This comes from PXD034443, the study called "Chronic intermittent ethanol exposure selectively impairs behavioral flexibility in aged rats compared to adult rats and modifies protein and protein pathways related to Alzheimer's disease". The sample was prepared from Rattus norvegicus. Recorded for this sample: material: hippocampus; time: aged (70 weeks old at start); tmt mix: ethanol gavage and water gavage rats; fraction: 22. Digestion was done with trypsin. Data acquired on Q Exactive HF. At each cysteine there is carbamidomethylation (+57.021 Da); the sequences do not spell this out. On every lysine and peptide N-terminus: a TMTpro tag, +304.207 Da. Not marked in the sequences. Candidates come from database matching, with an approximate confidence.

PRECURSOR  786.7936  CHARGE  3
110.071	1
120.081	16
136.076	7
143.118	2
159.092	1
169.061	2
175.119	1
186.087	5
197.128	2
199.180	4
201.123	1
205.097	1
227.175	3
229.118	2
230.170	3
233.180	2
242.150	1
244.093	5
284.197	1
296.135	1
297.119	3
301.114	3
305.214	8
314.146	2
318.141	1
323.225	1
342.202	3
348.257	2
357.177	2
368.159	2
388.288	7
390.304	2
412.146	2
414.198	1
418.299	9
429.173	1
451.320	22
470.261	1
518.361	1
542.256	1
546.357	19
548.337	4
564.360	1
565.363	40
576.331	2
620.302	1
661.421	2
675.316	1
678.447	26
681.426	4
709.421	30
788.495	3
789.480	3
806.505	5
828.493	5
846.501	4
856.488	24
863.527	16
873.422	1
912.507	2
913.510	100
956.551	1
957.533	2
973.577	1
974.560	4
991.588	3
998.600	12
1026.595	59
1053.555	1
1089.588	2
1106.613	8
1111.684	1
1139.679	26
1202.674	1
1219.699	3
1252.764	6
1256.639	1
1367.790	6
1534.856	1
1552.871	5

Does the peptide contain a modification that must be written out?
No, none.

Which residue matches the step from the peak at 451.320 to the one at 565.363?
The peaks are 114.043 apart, matching asparagine (N) with residue mass 114.043.

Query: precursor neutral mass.
Computed: 2357.359 Da. Method: (m/z − 1.00728) × 3.

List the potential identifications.
  LQYFGILLDQGQLNK - 99%

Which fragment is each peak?
120.081: imm. F, 136.076: imm. Y, 186.087: internal QG, 199.180: internal IL-CO, 201.123: internal LD-CO, 205.097: internal FG, 227.175: internal IL, 229.118: internal LD, 242.150: internal QL, 244.093: internal DQ, 284.197: internal GIL, 301.114: internal DQG, 305.214: whole tag, 314.146: internal QGQ, 342.202: internal LLD, 357.177: internal LDQ, 368.159: internal YFG, 390.304: a1, 414.198: internal LDQG, 418.299: b1, 429.173: internal DQGQ, 451.320: y1, 470.261: internal LLDQ, 518.361: a2, 546.357: b2, 548.337: y2-NH3, 565.363: y2, 661.421: y3-NH3, 678.447: y3, 681.426: a3, 709.421: b3, 788.495: y4-H2O, 789.480: y4-NH3, 806.505: y4, 828.493: a4, 846.501: y5-NH3, 856.488: b4, 863.527: y5, 913.510: b5, 974.560: y6-NH3, 991.588: y6, 998.600: a6, 1026.595: b6, 1089.588: y7-NH3, 1106.613: y7, 1111.684: a7, 1139.679: b7, 1202.674: y8-NH3, 1219.699: y8, 1252.764: b8, 1367.790: b9, 1534.856: b11-H2O, 1552.871: b11

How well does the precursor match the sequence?
Compared with the calculated m/z (786.7941), the error amounts to -0.6 ppm.